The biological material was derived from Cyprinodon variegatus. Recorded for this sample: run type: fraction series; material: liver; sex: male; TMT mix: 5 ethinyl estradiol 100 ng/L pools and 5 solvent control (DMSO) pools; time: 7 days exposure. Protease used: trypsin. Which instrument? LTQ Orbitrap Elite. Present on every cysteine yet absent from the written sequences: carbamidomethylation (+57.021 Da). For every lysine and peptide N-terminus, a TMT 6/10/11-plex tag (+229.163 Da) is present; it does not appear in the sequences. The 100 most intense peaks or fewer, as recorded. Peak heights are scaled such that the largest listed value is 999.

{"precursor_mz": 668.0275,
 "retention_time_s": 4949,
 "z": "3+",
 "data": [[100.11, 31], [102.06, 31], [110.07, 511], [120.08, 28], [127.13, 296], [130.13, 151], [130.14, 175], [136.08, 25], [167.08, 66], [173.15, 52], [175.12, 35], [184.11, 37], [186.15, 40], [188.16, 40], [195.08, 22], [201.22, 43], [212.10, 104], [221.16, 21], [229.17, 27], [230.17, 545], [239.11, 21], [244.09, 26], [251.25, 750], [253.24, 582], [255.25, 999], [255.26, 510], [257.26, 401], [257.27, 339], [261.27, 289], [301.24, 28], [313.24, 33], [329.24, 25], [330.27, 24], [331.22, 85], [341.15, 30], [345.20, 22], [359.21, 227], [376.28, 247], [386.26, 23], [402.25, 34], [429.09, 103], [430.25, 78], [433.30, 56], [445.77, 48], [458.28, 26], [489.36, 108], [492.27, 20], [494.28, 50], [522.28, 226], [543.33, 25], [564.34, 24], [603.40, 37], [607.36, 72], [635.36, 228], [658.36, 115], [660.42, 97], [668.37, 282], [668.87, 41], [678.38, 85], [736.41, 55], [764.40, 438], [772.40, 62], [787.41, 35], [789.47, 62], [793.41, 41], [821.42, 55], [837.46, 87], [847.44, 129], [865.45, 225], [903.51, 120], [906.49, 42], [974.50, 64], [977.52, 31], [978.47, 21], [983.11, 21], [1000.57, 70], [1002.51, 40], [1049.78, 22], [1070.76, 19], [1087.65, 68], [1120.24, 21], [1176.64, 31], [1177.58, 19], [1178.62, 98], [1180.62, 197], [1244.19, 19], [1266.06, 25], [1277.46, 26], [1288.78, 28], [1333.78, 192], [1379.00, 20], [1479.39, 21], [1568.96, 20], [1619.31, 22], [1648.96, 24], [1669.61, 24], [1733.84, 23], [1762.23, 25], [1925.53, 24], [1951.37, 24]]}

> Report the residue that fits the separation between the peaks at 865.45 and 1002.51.
The observed gap, 137.06, agrees with the residue mass of histidine (H), 137.06.

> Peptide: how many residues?
Number of residues: 13.

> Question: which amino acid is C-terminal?
That is lysine (K).

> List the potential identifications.
EYLETHPNEGNLK
How sure: 99%

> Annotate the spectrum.
mz,ion
376.28,y1+
489.36,y2+
603.40,y3+
660.42,y4+
789.47,y5+
903.51,y6+
1000.57,y7+
359.21,b1+
522.28,b2+
635.36,b3+
764.40,b4+
865.45,b5+
1002.51,b6+
492.27,y7-NH3++
847.44,b5-H2O+
331.22,a1+
494.28,a2+
607.36,a3+
736.41,a4+
837.46,a5+
341.15,internal-PNE
102.06,immonium E
110.07,immonium H
136.08,immonium Y
230.17,intact tag
127.13,tag reporter
130.13,tag reporter
130.14,tag reporter

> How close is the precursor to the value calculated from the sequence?
By calculation the m/z is 668.0264, which means an error of +1.7 ppm.

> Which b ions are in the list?
b1, b2, b3, b4, b5 and b6.

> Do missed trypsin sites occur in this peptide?
No site was missed.

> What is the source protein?
Gap junction protein (A0A3Q2DI72), residues 108 to 120.